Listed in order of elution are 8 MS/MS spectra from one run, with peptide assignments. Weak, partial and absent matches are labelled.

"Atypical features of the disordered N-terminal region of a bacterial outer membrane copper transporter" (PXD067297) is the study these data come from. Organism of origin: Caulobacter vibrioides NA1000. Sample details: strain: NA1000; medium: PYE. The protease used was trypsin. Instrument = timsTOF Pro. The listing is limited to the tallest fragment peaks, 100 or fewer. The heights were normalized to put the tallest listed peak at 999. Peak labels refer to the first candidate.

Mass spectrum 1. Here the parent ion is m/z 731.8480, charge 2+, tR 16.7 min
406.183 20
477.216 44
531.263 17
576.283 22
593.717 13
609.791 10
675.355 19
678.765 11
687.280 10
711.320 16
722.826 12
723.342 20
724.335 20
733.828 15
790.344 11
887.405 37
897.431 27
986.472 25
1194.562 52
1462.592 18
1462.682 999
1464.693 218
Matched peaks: 687.280 y7 | 887.405 y9 +VT | 986.472 y10 +V | 1194.562 y12 +HA | 406.183 b4 | 477.216 b5 +A | 576.283 b6 +V | 675.355 b7 +V | 609.791 b13-18^2 | 723.342 prec-17^2 | 1462.682 prec
Ranking:
  GPNHAVVTAC(+57.02)ATGAH, 90%
Source protein: 3-oxoacyl-[acyl-carrier-protein] synthase 2 (CCNA_01750, A0A0H3CA77)

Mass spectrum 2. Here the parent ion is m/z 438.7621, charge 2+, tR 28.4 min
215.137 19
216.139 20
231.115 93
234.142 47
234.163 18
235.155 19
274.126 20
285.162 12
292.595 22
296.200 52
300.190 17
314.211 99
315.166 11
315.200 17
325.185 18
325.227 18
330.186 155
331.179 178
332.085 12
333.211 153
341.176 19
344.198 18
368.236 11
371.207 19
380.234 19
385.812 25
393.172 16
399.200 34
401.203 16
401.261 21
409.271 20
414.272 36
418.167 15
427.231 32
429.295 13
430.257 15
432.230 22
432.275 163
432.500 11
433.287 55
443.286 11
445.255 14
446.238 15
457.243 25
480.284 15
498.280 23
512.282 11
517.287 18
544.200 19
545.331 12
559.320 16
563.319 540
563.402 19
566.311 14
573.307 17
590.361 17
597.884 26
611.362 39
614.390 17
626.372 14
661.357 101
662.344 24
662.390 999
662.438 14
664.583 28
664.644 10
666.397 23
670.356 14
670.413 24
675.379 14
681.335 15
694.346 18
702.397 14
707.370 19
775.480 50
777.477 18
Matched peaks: 234.142 y2 +SK | 333.211 y3 +V | 432.275 y4 +V | 563.319 y5 +M | 662.390 y6 +V | 775.480 y7 +L | 215.137 b2 +TL | 314.211 b3 +V | 445.255 b4 +M | 315.200 y3-18 | 414.272 y4-18 | 296.200 b3-18 | 427.231 b4-18 | 430.257 prec-17^2 | 231.115 VM internal | 330.186 VMV internal | 344.198 LVM internal
Ranking:
  TLVMVVSK, 99%
Source protein: Glucose-6-phosphate isomerase (pgi, B8GY92)

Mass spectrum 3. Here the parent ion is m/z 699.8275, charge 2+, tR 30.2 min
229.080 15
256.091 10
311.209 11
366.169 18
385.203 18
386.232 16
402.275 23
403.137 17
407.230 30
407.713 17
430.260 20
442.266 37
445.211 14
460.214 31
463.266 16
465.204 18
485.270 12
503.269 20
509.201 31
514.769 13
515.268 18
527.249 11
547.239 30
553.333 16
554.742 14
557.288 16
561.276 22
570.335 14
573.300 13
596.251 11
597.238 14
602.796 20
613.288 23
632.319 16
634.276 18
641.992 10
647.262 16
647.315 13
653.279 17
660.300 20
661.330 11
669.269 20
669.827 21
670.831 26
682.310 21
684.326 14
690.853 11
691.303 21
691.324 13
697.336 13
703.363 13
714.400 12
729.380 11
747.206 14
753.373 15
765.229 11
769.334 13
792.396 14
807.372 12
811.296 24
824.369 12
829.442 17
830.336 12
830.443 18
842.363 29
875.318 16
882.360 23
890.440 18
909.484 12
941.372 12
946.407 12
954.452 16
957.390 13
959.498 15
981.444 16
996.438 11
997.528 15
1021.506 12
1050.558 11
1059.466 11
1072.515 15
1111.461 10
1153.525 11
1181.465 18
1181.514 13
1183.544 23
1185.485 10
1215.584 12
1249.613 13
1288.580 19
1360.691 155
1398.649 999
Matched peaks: 402.275 y4 | 842.363 y8 | 957.390 y9 +D | 442.266 b4 | 557.288 b5 +D | 729.380 b7 +TA | 882.360 b8 +D(+37.96) | 1181.514 b11 +DIA | 824.369 y8-18 | 1153.525 y11-18 | 634.276 y12-18^2 | 691.324 prec-17^2 | 1398.649 prec
Ranking:
  INLTDTADDIAAK with a potassium ion in place of a proton (+37.956 Da); the site is not settled, 40%

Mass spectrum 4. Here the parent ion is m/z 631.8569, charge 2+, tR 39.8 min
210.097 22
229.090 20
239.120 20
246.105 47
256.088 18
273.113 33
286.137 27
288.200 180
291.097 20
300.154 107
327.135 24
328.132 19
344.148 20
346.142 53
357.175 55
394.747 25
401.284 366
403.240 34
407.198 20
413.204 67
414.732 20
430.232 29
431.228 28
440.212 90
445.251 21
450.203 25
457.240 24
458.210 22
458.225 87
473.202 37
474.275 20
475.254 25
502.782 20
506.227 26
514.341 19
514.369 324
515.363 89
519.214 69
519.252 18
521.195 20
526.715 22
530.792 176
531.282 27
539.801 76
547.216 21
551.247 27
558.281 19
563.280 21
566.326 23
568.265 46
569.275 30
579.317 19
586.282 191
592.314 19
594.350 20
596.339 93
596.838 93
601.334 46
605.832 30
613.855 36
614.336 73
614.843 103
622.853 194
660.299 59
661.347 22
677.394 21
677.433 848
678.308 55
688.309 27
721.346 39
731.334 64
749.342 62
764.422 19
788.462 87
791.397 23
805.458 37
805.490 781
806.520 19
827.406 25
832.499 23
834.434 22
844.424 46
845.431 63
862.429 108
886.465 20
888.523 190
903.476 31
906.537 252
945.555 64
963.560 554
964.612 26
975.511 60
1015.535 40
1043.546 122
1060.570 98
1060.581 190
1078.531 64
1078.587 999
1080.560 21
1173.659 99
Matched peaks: 288.200 y2 +IR | 401.284 y3 +L | 514.369 y4 +I | 677.433 y5 +Y | 805.490 y6 +Q | 906.537 y7 +T | 963.560 y8 +G | 1078.587 y9 +D | 539.801 y9^2 | 596.339 y10^2 +L | 300.154 b3 +ALD | 357.175 b4 +G | 458.225 b5 +T | 586.282 b6 +Q | 749.342 b7 +Y | 862.429 b8 +I | 975.511 b9 +L | 788.462 y6-17 | 888.523 y7-18 | 945.555 y8-18 | 1060.581 y9-18 | 530.792 y9-18^2 | 531.282 y9-17^2 | 1173.659 y10-18 | 440.212 b5-18 | 568.265 b6-18 | 731.334 b7-18 | 844.424 b8-18 | 721.346 a7 | 834.434 a8 | 622.853 prec-18^2 | 286.137 LDG internal | 596.838 y10^2+i
Ranking:
  ALDGTQYILIR, 99%
Source protein: Large ribosomal subunit protein bL9 (rplI, B8GVN4)

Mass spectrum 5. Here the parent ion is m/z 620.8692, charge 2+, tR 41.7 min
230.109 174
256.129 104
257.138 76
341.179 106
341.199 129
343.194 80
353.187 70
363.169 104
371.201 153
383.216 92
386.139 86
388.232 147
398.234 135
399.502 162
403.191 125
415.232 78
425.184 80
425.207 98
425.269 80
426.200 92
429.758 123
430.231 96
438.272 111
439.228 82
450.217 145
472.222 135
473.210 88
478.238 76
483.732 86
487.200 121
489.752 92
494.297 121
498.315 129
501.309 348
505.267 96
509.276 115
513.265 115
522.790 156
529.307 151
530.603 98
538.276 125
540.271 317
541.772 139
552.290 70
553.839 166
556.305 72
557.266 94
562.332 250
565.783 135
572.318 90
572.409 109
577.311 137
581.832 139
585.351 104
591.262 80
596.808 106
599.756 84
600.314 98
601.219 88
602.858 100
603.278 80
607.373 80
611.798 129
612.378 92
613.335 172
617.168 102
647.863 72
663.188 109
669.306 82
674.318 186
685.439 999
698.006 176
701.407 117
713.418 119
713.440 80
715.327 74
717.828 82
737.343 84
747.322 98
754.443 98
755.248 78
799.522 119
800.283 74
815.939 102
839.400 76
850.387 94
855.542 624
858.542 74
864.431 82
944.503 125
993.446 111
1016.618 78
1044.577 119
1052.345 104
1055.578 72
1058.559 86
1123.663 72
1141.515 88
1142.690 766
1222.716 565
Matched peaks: 388.232 y4 | 501.309 y5 +I | 685.439 y7 +LA | 855.542 y9 +GL | 556.305 b7 | 371.201 y4-17 | 1123.663 y13-18 | 562.332 y13-18^2 | 425.207 b6-18
Ranking:
  VGAGTGLLAIAAAR, 70%

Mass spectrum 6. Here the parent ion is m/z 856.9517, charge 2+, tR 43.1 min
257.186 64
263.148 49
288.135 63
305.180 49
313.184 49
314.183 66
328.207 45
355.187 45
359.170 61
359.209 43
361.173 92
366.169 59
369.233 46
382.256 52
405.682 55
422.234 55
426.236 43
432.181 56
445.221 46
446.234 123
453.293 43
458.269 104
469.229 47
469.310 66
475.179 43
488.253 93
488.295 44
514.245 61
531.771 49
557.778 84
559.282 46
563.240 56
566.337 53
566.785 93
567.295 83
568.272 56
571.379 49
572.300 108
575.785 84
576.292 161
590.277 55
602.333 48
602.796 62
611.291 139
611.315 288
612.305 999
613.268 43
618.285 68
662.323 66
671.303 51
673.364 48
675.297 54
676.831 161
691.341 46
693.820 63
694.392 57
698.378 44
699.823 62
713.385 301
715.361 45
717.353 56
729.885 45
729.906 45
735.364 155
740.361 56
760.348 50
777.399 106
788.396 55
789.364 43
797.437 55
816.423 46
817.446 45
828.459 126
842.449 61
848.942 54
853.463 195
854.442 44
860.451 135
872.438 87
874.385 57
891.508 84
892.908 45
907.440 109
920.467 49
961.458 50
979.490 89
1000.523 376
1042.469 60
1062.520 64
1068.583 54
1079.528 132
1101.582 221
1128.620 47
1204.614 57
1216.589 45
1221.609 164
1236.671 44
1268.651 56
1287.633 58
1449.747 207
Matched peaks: 612.305 y6 | 853.463 y9 +GAL | 1000.523 y10 +F | 1216.589 y12 +DT | 1287.633 y13 +A | 713.385 b8 | 860.451 b9 +F | 1101.582 b12 +GAL | 842.449 b9-18 | 313.184 AAVA internal
Ranking:
  AIAAVADTFGALPARPGD, 70%

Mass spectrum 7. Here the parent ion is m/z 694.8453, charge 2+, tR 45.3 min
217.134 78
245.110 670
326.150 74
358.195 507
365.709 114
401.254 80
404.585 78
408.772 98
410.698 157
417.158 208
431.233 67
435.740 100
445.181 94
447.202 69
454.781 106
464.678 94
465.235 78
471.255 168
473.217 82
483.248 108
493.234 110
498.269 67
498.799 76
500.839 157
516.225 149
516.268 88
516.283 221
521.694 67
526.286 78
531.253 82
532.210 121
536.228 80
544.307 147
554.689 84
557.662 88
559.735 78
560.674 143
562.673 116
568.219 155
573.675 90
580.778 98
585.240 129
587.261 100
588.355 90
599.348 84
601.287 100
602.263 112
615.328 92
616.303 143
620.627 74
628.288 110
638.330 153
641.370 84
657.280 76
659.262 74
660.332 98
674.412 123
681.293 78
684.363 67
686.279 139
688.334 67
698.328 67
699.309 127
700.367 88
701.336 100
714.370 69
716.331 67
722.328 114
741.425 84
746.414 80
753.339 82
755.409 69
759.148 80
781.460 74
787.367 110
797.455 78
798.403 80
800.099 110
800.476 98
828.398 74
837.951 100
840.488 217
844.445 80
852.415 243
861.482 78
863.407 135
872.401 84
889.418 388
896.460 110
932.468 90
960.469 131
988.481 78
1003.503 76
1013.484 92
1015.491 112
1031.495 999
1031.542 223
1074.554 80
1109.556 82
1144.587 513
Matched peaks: 245.110 y2 +PE | 358.195 y3 +I | 516.283 b5 | 889.418 b8 +VNC(+57.02) | 960.469 b9 +A | 1031.495 b10 +A | 1144.587 b11 +I | 498.269 b5-18 | 872.401 b8-17 | 1013.484 b10-18 | 932.468 a9 | 1003.503 a10
Ranking:
  APFISVNC(+57.02)AAIPE, 70%

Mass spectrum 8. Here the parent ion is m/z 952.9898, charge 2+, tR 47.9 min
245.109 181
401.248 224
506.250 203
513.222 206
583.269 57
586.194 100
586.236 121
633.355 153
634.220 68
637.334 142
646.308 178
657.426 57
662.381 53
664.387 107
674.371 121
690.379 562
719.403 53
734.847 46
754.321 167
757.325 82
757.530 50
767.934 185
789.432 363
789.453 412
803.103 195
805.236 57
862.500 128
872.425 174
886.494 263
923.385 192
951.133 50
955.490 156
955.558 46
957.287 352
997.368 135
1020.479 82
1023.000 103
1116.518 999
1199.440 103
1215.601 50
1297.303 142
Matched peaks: 245.109 y2 +PE | 586.236 y5 +DPE | 754.321 y7 +PA | 1116.518 y11 | 1215.601 y12 +V | 690.379 b7 | 789.453 b8 +V | 886.494 b9 +P | 662.381 a7
Ranking:
  AGVYSLVVPPPAPADPEPE, 75%